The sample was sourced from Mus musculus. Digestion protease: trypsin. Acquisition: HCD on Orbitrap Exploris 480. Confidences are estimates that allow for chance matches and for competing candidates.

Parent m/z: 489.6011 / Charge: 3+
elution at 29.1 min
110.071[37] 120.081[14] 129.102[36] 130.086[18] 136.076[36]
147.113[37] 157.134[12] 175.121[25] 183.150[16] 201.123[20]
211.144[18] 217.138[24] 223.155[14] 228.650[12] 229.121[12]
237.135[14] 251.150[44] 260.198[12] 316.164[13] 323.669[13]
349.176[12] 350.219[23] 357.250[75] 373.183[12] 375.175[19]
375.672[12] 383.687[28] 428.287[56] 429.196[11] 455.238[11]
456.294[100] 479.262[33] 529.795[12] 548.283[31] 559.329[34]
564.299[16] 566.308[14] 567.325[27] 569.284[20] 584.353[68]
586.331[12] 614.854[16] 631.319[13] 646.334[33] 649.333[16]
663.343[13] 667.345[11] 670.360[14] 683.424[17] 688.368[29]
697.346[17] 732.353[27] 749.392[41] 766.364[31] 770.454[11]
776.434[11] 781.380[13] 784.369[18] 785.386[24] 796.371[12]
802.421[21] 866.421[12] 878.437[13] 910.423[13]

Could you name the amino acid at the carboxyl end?
Arginine [R].

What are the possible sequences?
  VHFANQSVQPLAR (confidence 99%)

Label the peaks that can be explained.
{"H immonium": 110.071, "F immonium": 120.081, "y1": 175.121, "y4^2": 228.650, "b2": 237.135, "b6^2": 349.176, "b7-18^2": 383.687, "b4": 455.238, "y4": 456.294, "y5-17": 567.325, "b5": 569.284, "y5": 584.353, "y6": 683.424, "b6": 697.346, "b7-18": 766.364, "y7": 770.454, "b7": 784.369, "b8-17": 866.421}
Likely also present: HLVESTNEMAPLK/3 at m/z 490.25, with y1 147.113, b2 251.150, y2 260.198, b3 350.219, y3 357.250, y4 428.287, b4 479.262, y5 559.329, b6 667.345, y6 688.368, b8 910.423